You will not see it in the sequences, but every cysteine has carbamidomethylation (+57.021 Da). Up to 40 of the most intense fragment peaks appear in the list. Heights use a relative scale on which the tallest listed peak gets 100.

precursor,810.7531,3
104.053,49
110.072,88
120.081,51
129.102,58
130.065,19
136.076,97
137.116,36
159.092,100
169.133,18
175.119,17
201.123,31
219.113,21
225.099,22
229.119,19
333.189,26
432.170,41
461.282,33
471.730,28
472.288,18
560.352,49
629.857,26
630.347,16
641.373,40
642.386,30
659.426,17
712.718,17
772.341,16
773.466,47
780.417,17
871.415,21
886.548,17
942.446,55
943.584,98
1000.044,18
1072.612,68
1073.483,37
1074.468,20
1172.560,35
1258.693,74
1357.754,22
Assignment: YMHSGPVVAMVWEGLNVVKTGR
Certainty: almost certain
Molecular formula: C109H172N30O29S2
Monoisotopic mass: 2429.2348 Da
Mass error: +1.1 ppm
Bond coverage: 16 of 21
From protein: Nucleoside diphosphate kinase A (NME1, P15531)
Organism: Homo sapiens
Measured neutral mass: 2429.237 Da
Residues the ladder does not order: Y1-M2, S4-V7, T20-G21
Fragment ions: 175.119 is y1 | 333.189 is y3 | 461.282 is y4 | 560.352 is y5 | 659.426 is y6 | 773.466 is y7 | 886.548 is y8 | 472.288 is y9++ | 1072.612 is y10 | 1258.693 is y11 | 629.857 is y11++ | 1357.754 is y12 | 780.417 is y14++ | 1000.044 is y19++ | 712.718 is y20+++ | 432.170 is b3 | 772.341 is b7 | 871.415 is b8 | 942.446 is b9 | 471.730 is b9++ | 1073.483 is b10 | 1172.560 is b11 | 642.386 is y6-NH3 | 225.099 is internal HS | 104.053 is imm(M) | 110.072 is imm(H) | 136.076 is imm(Y) | 159.092 is imm(W)

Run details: Sample organism: Homo sapiens. Sample details: strain: MCF-7; material: cell lysate; method: SILAC, Q Exactive; silac pair: MCF-7 vs MCF-7 control. Peptides were produced with trypsin as the protease. Fragmentation | HCD.